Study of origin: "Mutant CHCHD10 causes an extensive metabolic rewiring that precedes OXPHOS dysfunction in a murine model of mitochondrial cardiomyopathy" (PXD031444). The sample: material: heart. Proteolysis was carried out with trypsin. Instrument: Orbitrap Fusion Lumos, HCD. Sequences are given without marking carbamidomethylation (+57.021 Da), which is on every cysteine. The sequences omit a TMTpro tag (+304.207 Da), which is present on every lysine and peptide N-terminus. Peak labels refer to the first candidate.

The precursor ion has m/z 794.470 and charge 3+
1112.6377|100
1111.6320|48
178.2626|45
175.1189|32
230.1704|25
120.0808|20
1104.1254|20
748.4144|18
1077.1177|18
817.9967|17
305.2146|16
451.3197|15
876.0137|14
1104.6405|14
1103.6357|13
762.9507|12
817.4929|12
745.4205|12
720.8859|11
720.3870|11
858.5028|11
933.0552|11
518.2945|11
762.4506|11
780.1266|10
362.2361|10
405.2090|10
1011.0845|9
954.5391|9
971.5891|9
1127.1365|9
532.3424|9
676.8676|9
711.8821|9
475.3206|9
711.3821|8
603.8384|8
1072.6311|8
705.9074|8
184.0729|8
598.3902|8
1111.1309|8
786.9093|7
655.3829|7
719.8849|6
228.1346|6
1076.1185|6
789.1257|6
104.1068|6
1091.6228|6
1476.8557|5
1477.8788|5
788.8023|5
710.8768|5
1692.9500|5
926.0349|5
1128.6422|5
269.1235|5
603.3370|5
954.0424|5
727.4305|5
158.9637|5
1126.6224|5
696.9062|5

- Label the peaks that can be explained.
  - y1, 175.1189
- y3, 405.2090
- y4, 518.2945
- y6, 745.4205
- y7, 858.5028
- y8, 971.5891
- y9, 1072.6311
- y11++, 817.4929
- y14++, 954.0424
- b1, 362.2361
- b2, 475.3206
- b3, 532.3424
- b5, 748.4144
- b7++, 655.3829
- b8++, 705.9074
- b9++, 762.4506
- b11++, 876.0137
- b8-H2O++, 696.9062
- cleaved tag, 305.2146
- b9++ M+1, 762.9507
- y11++ M+1, 817.9967
- y14++ M+1, 954.5391

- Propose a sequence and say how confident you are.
  GLGTDEKTLINILTER (0.99)

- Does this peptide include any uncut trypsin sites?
  Count: 1. Location: after K7.

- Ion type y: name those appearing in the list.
  y1, y3, y4, y6, y7, y8, y9, y11 and y14.